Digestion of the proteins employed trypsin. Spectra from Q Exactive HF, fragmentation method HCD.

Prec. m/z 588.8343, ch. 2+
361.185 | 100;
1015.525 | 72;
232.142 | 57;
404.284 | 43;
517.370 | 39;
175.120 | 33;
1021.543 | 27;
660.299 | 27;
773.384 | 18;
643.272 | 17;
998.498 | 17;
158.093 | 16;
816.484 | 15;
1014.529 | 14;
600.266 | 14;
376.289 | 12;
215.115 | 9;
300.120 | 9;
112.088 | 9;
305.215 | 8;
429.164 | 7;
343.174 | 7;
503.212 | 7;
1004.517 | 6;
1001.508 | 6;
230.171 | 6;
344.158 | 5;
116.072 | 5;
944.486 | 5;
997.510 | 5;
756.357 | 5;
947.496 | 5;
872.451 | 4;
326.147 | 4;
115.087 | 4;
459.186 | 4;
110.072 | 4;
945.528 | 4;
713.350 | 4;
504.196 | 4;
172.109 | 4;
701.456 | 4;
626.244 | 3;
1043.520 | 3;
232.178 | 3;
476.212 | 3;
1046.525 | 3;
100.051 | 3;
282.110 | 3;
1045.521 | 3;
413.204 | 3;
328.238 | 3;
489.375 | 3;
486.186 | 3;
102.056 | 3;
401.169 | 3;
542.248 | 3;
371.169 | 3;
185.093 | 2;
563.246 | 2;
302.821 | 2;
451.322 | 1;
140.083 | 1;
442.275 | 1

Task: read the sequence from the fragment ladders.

Precursor (2+) at m/z 588.8343: neutral mass 1175.654 Da.

y fragments, read from the C-terminus, starting with one water and one proton (19.018):
y1 175.120: +156.102 = R
y2 232.142: +57.022 = G
y3 361.185: +129.043 = E
y4 476.212: +115.027 = D
y5 563.246: +87.034 = S
y6 660.299: +97.053 = P
y7 773.384: +113.085 = L/I
Taking the last y ion from MH+ leaves 403.28 = V with the terminal +304.21

b-ion series, N-terminus onward, starting at 1.007 (a proton):
b1 404.284: +403.277 = V with the terminal +304.21
b2 517.370: +113.086 = L/I
b4 701.456: +184.086 = a gap that may be P + S (this step gives no order)
b5 816.484: +115.028 = D
b6 945.528: +129.044 = E
Whole peptide (MH+, less water) minus the last b ion: 213.12 = a gap that may be G + R, or N + V (this step gives no order)

The spectrum matches [+304.2071]-VLPSDEGR, whose calculated mass is 1175.647 Da. Telling L from I takes more than these masses.

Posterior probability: 0.99
Assigned peaks:
y1	175.120
y2	232.142
y3	361.185
y4	476.212
y5	563.246
y6	660.299
y7	773.384
b1	404.284
b2	517.370
b4	701.456
b5	816.484
b6	945.528
y1-NH3	158.093
y2-NH3	215.115
y3-H2O	343.174
y3-NH3	344.158
y4-NH3	459.186
y6-NH3	643.272
y7-NH3	756.357
a1	376.289
a2	489.375
int. PS	185.093
int. PSD-H2O	282.110
int. PSD	300.120
int. LPSD	413.204
int. PSDE	429.164
int. PSDEG	486.186
Imm-E	102.056
Imm-R-NH3	112.088
intact tag	305.215